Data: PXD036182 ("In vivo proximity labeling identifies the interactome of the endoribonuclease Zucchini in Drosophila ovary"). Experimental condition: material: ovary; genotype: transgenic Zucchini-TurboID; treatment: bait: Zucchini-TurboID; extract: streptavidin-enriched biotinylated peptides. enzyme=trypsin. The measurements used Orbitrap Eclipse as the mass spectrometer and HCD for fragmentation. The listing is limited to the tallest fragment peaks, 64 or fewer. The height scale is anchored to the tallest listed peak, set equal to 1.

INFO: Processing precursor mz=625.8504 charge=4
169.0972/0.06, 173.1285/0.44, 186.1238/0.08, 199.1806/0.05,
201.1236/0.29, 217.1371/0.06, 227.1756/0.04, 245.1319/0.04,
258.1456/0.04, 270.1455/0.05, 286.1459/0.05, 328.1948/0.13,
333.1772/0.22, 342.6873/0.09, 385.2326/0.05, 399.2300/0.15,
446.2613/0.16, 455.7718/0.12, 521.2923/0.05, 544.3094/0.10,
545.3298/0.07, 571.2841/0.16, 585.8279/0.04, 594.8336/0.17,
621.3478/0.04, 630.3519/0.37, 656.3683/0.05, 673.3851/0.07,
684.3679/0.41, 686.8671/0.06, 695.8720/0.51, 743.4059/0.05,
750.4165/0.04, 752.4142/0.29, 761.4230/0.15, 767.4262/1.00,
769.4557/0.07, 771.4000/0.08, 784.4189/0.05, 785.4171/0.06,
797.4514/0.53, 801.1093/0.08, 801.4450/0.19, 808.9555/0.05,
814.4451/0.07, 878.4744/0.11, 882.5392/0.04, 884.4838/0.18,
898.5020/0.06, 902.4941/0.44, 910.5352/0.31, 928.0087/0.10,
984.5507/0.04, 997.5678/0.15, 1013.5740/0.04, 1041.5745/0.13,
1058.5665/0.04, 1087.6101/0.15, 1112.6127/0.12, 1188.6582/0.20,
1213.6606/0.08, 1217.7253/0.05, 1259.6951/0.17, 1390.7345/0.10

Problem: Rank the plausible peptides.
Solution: VTPSRTEIIIMATK[+57.0215]TQQVLGEK [90%]

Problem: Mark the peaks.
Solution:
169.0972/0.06 ?, 173.1285/0.44 a2+, 186.1238/0.08 ?, 199.1806/0.05 int(II-CO),
201.1236/0.29 b2+, 217.1371/0.06 int(IM-CO), 227.1756/0.04 int(II), 245.1319/0.04 int(IM),
258.1456/0.04 y2-H2O+, 270.1455/0.05 ?, 286.1459/0.05 ?, 328.1948/0.13 y6-H2O++,
333.1772/0.22 y3+, 342.6873/0.09 ?, 385.2326/0.05 ?, 399.2300/0.15 ?,
446.2613/0.16 y4+, 455.7718/0.12 ?, 521.2923/0.05 ?, 544.3094/0.10 y9++,
545.3298/0.07 y5+, 571.2841/0.16 int(PSRTE), 585.8279/0.04 y10-H2O++, 594.8336/0.17 y10++,
621.3478/0.04 b11++, 630.3519/0.37 y11++, 656.3683/0.05 ?, 673.3851/0.07 y6+,
684.3679/0.41 int(PSRTEI), 686.8671/0.06 y12-H2O++, 695.8720/0.51 y12++, 743.4059/0.05 y13-H2O++,
750.4165/0.04 ?, 752.4142/0.29 y13++, 761.4230/0.15 ?, 767.4262/1.00 y20+++,
769.4557/0.07 ?, 771.4000/0.08 b7+, 784.4189/0.05 y7-NH3+, 785.4171/0.06 ?,
797.4514/0.53 ?, 801.1093/0.08 y21+++, 801.4450/0.19 y7+, 808.9555/0.05 y14++,
814.4451/0.07 ?, 878.4744/0.11 ?, 882.5392/0.04 ?, 884.4838/0.18 b8+,
898.5020/0.06 ?, 902.4941/0.44 y8+, 910.5352/0.31 ?, 928.0087/0.10 ?,
984.5507/0.04 ?, 997.5678/0.15 b9+, 1013.5740/0.04 ?, 1041.5745/0.13 ?,
1058.5665/0.04 ?, 1087.6101/0.15 y9+, 1112.6127/0.12 ?, 1188.6582/0.20 y10+,
1213.6606/0.08 ?, 1217.7253/0.05 ?, 1259.6951/0.17 y11+, 1390.7345/0.10 y12+

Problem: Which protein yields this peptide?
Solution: Small ribosomal subunit protein uS3 (RpS3, Q06559), residues 43 to 64; it is shared, with other genes numbering 1.

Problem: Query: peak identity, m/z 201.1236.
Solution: The ion at m/z 201.1236 is b2+, corresponding to the first 2 residues (VT), charge 1+.

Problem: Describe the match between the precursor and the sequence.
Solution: The calculated m/z is 625.8505, so the error is -0.2 ppm.